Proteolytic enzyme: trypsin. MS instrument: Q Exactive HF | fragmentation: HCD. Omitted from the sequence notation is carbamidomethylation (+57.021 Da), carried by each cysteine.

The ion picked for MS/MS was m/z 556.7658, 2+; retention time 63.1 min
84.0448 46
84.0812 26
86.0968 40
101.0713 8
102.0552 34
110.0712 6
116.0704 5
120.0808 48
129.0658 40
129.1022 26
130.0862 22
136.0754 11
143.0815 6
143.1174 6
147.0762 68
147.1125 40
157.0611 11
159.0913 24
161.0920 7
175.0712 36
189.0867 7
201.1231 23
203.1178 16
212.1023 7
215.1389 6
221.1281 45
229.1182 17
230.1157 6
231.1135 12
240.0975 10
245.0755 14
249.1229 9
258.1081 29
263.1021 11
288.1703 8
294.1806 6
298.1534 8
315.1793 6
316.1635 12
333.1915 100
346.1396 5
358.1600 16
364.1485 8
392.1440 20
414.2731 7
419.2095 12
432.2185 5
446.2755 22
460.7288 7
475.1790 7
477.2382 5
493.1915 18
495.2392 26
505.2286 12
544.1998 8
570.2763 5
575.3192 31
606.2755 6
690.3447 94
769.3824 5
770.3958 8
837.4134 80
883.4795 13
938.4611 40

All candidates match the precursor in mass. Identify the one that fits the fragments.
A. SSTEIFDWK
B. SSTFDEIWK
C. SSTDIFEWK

B (SSTFDEIWK). The b and y ion matches total 6 for A, 9 for B and 6 for C.

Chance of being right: 99%
Peak identities: 84.0448 immonium E-H2O, 84.0812 immonium K-NH3, 86.0968 immonium L/I, 102.0552 immonium E, 120.0808 immonium F, 129.1022 y1-H2O, 130.0862 y1-NH3, 147.0762 a2, 147.1125 y1, 157.0611 b2-H2O, 159.0913 immonium W, 161.0920 internal-ST-CO, 175.0712 b2, 189.0867 internal-ST, 221.1281 internal-TF-CO, 231.1135 internal-TF-H2O, 245.0755 internal-DE, 249.1229 internal-TF, 258.1081 b3-H2O, 263.1021 internal-FD, 315.1793 y2-H2O, 316.1635 y2-NH3, 333.1915 y2, 346.1396 internal-TFD-H2O, 358.1600 internal-DEI, 364.1485 internal-TFD, 392.1440 internal-FDE, 419.2095 y6^2, 446.2755 y3, 460.7288 y7-H2O^2, 493.1915 internal-TFDE, 505.2286 internal-FDEI, 575.3192 y4, 690.3447 y5, 837.4134 y6, 938.4611 y7